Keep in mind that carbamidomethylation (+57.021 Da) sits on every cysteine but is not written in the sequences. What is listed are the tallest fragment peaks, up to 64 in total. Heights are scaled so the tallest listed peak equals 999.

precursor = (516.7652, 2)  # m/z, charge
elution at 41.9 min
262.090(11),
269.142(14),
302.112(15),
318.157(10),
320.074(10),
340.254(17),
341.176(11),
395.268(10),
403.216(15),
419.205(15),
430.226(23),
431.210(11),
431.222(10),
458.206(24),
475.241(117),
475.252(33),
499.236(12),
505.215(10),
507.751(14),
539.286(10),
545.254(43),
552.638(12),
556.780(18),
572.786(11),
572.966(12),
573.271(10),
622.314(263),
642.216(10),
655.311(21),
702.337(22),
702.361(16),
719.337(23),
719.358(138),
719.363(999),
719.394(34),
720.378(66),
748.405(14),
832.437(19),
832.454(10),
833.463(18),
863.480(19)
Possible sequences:
1. EAIPFWNR 98%
PTMs: none
Chemical formula: C49H69N13O12
Precursor error: -2.9 ppm
Bonds covered: 4 of 7
Neutral mass: 1031.516 Da
Assignments: [(719.36, "y5+"), (622.31, "y4+"), (475.24, "y3+"), (545.25, "int(PFWN)"), (458.21, "y3-NH3+"), (702.34, "y5-NH3+"), (507.75, "parent-H2O++"), (431.21, "int(PFW)"), (832.45, "y6+")]

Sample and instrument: Organism of origin: Chryseobacterium nematophagum. Conditions of this sample: material: culture supernatant (secreted proteins); genotype: wild type; time: overnight culture; extract: TCA precipitation. Digestion: trypsin. Source instrument: timsTOF HT.